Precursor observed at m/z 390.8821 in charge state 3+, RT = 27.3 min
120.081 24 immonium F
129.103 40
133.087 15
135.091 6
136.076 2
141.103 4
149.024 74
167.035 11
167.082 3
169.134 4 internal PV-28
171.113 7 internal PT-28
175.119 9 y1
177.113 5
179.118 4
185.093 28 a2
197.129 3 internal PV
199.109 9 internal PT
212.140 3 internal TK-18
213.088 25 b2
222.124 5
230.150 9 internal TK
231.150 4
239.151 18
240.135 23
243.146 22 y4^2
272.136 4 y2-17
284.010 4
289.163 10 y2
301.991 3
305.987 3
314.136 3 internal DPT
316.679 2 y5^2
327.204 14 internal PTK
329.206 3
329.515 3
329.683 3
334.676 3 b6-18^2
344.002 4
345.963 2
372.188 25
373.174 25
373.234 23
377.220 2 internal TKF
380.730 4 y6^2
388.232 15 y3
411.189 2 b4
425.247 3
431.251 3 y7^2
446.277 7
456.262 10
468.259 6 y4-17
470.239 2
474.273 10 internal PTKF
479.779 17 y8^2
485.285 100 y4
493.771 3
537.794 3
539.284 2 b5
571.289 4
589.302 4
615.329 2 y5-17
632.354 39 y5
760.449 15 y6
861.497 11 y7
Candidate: PDPTKFPVNR
ID confidence: very high, 99%
Modified residues: none; Formula: C53H83N15O15; Share of listed intensity explained: 54%; Bonds covered: 8 of 9; Protein match: DCC-interacting protein 13-alpha (APPL1, Q9UKG1); Position in protein: 266-275; Stretches of unproven order: P1-D2

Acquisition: Sample organism: Homo sapiens. Note that fragmentation was by HCD.